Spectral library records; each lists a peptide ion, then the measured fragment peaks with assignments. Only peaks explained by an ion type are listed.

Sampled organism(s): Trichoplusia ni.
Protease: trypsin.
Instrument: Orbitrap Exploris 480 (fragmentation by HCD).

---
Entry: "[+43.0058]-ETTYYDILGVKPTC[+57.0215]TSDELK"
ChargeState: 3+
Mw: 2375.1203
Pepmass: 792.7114
mzs: [129.102, 130.086, 136.076, 145.061, 147.113, 173.056, 237.123, 256.092, 260.197, 265.118, 274.104, 279.098, 357.140, 392.182, 442.160, 525.742, 589.790, 667.836, 668.336, 724.376, 780.922, 781.421, 838.434, 838.932, 919.962, 920.465, 1001.490, 1001.993, 1032.465, 1050.476, 1178.573, 1334.661, 1447.743, 1448.741]
intensities: [70, 13, 46, 29, 21, 61, 12, 18, 20, 7, 9, 9, 31, 11, 17, 10, 14, 7, 9, 21, 10, 12, 18, 21, 31, 47, 15, 23, 7, 100, 26, 34, 11, 12]
label: ["y1-H2O", "y1-NH3", "imm Y", "a1", "y1", "b1", "TY-CO internal", "b2-H2O", "y2", "TY internal", "b2", "YD internal", "b3-H2O", "YDI internal", "YYD internal", "y9^2", "y10^2", "y12^2", "y12^2 iso1", "y13^2", "y14^2", "y14^2 iso1", "y15^2", "y15^2 iso1", "y16^2", "y16^2 iso1", "y17^2", "y17^2 iso1", "y9-H2O", "y9", "y10", "y12", "y13", "y13 iso1"]
How sure: 90%